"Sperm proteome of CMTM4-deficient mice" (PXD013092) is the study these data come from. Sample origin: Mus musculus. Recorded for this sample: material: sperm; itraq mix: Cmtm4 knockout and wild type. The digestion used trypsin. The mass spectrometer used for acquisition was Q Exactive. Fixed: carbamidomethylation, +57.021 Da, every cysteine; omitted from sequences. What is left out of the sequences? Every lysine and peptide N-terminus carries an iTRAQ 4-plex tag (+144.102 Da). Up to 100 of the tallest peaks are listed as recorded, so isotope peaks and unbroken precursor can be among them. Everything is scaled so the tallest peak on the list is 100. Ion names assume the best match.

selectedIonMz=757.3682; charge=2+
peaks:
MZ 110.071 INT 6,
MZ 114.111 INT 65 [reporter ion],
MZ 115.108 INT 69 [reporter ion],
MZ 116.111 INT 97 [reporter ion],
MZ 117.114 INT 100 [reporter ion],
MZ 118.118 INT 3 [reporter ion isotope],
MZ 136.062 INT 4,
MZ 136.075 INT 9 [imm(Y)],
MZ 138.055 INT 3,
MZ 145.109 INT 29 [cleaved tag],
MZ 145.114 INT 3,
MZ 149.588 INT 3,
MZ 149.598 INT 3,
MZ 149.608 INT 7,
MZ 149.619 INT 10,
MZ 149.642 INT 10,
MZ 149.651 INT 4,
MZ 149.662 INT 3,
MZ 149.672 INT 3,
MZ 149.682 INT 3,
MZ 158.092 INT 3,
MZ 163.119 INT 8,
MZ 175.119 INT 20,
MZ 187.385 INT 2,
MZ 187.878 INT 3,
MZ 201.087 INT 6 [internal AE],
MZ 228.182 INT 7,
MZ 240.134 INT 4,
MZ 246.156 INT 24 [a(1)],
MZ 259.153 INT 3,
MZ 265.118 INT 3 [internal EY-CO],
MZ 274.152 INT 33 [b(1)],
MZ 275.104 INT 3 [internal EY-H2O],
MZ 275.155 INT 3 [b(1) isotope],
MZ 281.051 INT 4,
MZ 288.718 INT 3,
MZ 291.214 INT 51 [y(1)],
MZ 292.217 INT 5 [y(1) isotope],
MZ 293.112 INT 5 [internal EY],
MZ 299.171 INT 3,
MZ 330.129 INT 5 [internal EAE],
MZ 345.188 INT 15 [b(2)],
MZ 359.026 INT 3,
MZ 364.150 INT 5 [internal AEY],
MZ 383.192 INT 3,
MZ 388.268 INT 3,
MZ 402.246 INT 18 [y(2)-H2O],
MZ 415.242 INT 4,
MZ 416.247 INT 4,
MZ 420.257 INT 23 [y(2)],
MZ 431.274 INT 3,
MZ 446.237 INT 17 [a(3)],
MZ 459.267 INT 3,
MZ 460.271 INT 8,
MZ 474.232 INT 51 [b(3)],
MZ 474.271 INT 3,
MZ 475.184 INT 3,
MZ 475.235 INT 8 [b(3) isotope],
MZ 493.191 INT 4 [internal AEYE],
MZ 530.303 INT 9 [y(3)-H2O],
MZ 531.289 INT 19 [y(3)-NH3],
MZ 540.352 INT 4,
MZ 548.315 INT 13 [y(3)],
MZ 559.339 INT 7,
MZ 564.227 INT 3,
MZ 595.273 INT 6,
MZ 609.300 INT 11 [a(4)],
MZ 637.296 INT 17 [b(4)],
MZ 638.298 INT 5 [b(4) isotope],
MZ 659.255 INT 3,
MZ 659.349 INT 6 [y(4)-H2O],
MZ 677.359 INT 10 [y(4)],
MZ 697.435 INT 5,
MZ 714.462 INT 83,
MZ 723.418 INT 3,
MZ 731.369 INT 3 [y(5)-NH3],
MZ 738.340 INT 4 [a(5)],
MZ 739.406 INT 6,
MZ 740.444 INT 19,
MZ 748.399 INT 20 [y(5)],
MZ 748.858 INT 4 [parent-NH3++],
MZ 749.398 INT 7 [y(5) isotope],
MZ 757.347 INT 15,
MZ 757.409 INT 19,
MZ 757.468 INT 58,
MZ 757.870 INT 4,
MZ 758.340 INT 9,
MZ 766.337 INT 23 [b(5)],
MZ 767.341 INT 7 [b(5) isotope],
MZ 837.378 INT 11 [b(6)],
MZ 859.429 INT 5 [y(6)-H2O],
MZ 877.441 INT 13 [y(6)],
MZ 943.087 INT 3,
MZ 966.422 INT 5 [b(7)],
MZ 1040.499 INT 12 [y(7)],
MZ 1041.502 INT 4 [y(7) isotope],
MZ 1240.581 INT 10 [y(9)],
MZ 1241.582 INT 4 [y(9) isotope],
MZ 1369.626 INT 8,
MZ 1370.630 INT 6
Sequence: EAEYEAEQEK, 99%
Mods: only the fixed ones; Chemical formula: C59[13C]6H100N14[15N]2O25; Precursor mass error: +2.0 ppm; Intensity explained: 68%; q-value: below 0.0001; Protein: Cilia- and flagella-associated protein 45 (Cfap45, Q9D9U9); Protein's organism: Mus musculus; Neutral mass: 1512.722 Da